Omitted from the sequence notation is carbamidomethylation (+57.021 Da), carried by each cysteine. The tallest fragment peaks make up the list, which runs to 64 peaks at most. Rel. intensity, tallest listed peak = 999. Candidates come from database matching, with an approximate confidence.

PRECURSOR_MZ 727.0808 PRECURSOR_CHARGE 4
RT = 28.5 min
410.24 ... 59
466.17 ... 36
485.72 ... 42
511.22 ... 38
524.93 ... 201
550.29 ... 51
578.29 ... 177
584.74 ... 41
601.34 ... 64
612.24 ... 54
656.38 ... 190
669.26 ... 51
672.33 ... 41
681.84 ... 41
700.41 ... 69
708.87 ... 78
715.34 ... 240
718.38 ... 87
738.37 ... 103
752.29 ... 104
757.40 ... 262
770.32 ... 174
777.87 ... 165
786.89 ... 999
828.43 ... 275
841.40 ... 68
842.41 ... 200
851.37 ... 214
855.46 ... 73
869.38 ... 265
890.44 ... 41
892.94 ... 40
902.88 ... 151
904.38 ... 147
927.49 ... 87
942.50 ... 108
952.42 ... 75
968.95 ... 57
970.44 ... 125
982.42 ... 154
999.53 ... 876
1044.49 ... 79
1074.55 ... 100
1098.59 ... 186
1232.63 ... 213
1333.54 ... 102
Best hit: DGSSHQGTVTSM(ox)EPNEGTFVLHSENTK (confidence 99%)
Modified residues: oxidation on M12 | Calculated monoisotopic mass: 2904.2832 Da | Mass error: +3.7 ppm | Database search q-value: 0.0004 | Measured neutral mass: 2904.294 Da | Order not shown by the fragments: D1-Q6, S11-E13, N15-E16, G17-T18, S23-K27
Peak assignments: 786.89 y14++, 828.43 y7, 869.38 b9, 715.34 y6, 851.37 b9-H2O, 1232.63 y11, 524.93 y14+++, 842.41 y15-H2O++, 578.29 y5, 770.32 b8, 777.87 y14-H2O++, 970.44 b10, 752.29 b8-H2O, 738.37 y13++, 1333.54 b13, 1074.55 y9, 927.49 y8, 952.42 b10-H2O, 612.24 b6, 669.26 b7, 485.72 b10++, 672.33 y12-H2O++, 466.17 b5-H2O

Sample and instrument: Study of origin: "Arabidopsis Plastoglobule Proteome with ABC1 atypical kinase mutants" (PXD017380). Source organism: Arabidopsis thaliana. Recorded for this sample: strain: Col-0; time: 2.5 weeks growth; medium: soil, 16 hour photoperiod. Proteins were subjected to digestion with trypsin. Acquired on Q Exactive.